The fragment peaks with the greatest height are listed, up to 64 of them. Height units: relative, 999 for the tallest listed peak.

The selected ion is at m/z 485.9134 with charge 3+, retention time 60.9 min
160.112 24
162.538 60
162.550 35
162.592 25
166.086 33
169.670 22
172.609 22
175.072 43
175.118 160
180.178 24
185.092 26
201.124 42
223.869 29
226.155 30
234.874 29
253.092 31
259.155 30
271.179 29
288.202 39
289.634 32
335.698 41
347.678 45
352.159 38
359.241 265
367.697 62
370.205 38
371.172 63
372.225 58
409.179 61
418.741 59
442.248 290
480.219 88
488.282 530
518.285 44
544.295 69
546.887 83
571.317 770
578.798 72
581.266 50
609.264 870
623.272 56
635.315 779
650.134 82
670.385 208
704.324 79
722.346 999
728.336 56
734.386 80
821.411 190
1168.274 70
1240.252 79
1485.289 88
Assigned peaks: 722.35 b7 | 609.26 b6 | 635.32 y5 | 571.32 y5-CH4SO | 488.28 y4 | 359.24 y3 | 670.39 y6-CH4SO | 821.41 b8 | 175.12 y1 | 480.22 b5 | 734.39 y6 | 367.70 y6^2 | 409.18 b4 | 581.27 a6 | 335.70 y6-CH4SO^2 | 288.20 y2 | 352.16 b3 | 253.09 int DH | 271.18 y2-NH3
Candidate: VDHGAEIVM[Oxidation]EALR 99%
PTMs: oxidation on M9 | Elemental formula: C61H102N18O21S | Precursor error: -0.3 ppm | Matched intensity: 74% | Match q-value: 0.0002 | Source protein: Microtubule-associated protein (LOC113053035, A0A6P6KM76) | Precursor neutral mass: 1454.718 Da | Residues the ladder does not order: V1-H3

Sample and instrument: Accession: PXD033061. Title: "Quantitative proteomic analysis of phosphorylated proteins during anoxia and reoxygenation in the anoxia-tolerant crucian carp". The specimen is from Carassius carassius. The sample: material: brain; extract: phosphopeptides (TiO2 enrichment). Peptides were produced with trypsin as the protease. Acquisition instrument: Q Exactive.